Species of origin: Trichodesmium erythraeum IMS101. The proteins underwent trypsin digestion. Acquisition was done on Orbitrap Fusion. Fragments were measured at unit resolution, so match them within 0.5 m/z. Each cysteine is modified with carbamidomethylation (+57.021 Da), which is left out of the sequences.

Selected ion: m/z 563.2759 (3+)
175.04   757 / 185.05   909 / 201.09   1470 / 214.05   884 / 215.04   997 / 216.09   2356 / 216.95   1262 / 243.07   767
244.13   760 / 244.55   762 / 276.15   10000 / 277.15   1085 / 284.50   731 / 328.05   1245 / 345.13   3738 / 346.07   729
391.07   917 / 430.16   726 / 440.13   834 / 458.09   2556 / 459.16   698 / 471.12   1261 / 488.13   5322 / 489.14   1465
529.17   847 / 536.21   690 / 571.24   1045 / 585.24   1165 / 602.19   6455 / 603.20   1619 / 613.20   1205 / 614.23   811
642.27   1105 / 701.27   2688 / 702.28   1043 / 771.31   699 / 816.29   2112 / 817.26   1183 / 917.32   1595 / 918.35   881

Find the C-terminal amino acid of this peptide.
That is arginine (R).

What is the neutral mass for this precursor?
1686.806 Da, obtained as 3 × (m/z − 1.00728).

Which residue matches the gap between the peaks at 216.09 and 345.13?
Observed difference: 129.04. Matching residue: glutamate (E). Residue mass: 129.04.

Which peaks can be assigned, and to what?
175.04 is y1 +R | 276.15 is y2 +T | 391.07 is y3 +D | 488.13 is y4 +P | 244.55 is y4++ | 602.19 is y5 +N | 701.27 is y6 +V | 816.29 is y7 +D | 917.32 is y8 +T | 216.09 is b2 +SQ | 345.13 is b3 +E | 458.09 is b4 +I | 571.24 is b5 +L | 642.27 is b6 +A | 771.31 is b7 +E | 471.12 is y4-NH3 | 585.24 is y5-NH3 | 328.05 is b3-NH3 | 440.13 is b4-H2O | 430.16 is a4 | 489.14 is y4 13C | 603.20 is y5 13C | 702.28 is y6 13C | 817.26 is y7 13C | 918.35 is y8 13C

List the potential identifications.
SQEILAETDVNPDTR (confidence 99%)